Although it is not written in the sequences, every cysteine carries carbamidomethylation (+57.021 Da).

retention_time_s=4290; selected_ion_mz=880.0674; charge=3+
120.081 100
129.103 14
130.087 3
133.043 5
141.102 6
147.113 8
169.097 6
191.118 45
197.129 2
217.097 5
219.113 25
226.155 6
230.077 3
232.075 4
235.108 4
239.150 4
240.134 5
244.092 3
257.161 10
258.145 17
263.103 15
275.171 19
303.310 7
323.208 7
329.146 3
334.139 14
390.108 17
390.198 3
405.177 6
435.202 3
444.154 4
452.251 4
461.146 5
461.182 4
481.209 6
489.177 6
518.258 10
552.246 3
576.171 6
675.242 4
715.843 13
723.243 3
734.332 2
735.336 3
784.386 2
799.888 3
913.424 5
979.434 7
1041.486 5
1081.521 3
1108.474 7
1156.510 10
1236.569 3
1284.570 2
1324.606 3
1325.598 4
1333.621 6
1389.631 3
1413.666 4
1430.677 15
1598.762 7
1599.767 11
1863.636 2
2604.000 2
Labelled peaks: 120.081 is Imm-F, 129.103 is y1-H2O+, 130.087 is y1-NH3+, 133.043 is Imm-C(cam), 141.102 is internal PA-CO, 147.113 is y1+, 169.097 is internal PA, 191.118 is a2+, 197.129 is internal VP, 219.113 is b2+, 226.155 is internal PK, 230.077 is internal ND, 232.075 is internal AC, 235.108 is internal FD-CO, 244.092 is internal DQ, 257.161 is y2-H2O+, 258.145 is y2-NH3+, 263.103 is internal FD, 275.171 is y2+, 323.208 is internal PPK, 329.146 is internal NDV, 334.139 is internal AFD, 390.108 is internal CND, 390.198 is y3+, 405.177 is internal AFDA, 452.251 is internal PPKE, 461.146 is internal DACN, 481.209 is b4+, 489.177 is internal CNDV, 518.258 is y5+, 552.246 is b5+, 715.843 is y14++, 734.332 is y7+, 799.888 is y16++, 979.434 is y10+, 1108.474 is y11+, 1236.569 is y12+, 1333.621 is y13+, 1430.677 is y14+, 1598.762 is y16+, 1599.767 is y16+ isotope
Match: FAFDACNDVPAPPKESSASEGADQK (prob. 0.98)
Modifications: only the fixed ones; Molecular formula: C112H168N30O42S; Theoretical neutral mass: 2637.1653 Da; Matched intensity: 83%; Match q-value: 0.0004

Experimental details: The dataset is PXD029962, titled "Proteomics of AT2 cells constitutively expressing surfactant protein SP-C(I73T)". This sample is of Mus musculus origin. The sample: strain: C57BL/6J; material: isolated lung alveolar type 2 cells; genotype: wild type (WT/CreERT). Cleaved with trypsin. The measurements used Q Exactive HF as the mass spectrometer and HCD for fragmentation.